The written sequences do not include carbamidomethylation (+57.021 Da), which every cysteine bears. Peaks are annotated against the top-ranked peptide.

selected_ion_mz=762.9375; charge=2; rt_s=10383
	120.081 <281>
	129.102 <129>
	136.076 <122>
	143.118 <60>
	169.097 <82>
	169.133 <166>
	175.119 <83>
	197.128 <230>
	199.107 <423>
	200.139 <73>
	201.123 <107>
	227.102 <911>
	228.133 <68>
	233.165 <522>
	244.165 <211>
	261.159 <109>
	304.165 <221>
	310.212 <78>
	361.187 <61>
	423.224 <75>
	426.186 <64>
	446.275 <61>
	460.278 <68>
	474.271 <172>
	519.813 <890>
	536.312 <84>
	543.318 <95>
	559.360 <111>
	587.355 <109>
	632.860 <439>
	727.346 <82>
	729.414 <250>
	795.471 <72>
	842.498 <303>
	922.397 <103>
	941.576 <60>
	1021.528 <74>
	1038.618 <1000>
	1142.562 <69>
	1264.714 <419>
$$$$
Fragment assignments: 1038.618 y10, 227.102 internal-PE, 519.813 y10²⁺, 233.165 a2, 632.860 y12²⁺, 199.107 internal-PE-CO, 1264.714 y12, 842.498 y8, 120.081 immonium F, 729.414 y7, 197.128 internal-PV, 244.165 y2, 169.133 internal-PV-CO, 129.102 y1-H2O, 261.159 b2, 201.123 internal-IS, 543.318 y5, 310.212 internal-PVI, 423.224 internal-PEPV
Top candidate: FIPEPVISVAVEPK
Conf.: confident
Other possibilities: -
Monoisotopic mass: 1523.8599 Da | Mass error: +0.3 ppm | Matched intensity: 78% | Backbone bonds with an ion: 6 of 13 | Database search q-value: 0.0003 | Measured neutral mass: 1523.860 Da | Specificity: one end was not made by the enzyme | Order not shown by the fragments: F1-I2, P3-E4, P5-V6, S8-V9, A10-E12, P13-K14

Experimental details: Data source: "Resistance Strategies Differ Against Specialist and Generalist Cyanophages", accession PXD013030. Recorded for this sample: organism: Synechococcus; treatment: cyanophage infection. Proteins were cut into peptides with trypsin. Fragment spectra were generated by HCD and measured on Q Exactive.